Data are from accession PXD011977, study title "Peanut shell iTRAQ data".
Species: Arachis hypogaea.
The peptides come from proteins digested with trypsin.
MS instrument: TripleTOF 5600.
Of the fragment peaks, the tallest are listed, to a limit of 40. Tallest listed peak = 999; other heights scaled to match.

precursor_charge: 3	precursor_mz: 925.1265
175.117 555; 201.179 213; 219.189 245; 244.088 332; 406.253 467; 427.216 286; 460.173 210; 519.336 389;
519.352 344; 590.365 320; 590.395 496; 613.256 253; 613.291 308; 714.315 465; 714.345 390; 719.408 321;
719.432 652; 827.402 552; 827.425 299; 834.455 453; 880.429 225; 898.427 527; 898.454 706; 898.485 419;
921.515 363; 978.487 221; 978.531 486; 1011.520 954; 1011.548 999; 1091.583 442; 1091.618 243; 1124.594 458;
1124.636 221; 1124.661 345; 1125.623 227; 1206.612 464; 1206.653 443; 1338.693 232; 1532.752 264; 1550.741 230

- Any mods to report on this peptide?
  Yes. To report: an iTRAQ 8-plex tag on the N-terminus and deamidation on N5.

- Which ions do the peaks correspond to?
  175.117 y1
714.315 y6
827.402 y7
898.427 y8
1011.520 y9
1124.594 y10
1338.693 y12
898.454 y16++
406.253 b1
519.352 b2
719.432 b4
834.455 b5
978.487 b7
1091.583 b8
1206.612 b9
1550.741 b12
880.429 y8-H2O
1206.653 y11-NH3
1532.752 b12-H2O

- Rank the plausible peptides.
  (itraq8)-TLAEN(deam)SGLDTQDVIIALTGEHDR
Assignment confidence: firm

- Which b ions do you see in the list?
  b1, b2, b4, b5, b7, b8, b9 and b12.

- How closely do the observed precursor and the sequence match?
  Error -18.3 ppm vs. calculated m/z 925.1434.

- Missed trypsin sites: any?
  Zero.

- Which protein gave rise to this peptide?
  T-complex protein 1 subunit zeta (Ahy_A04g017088, A0A445D9Y2), residues 484 to 506.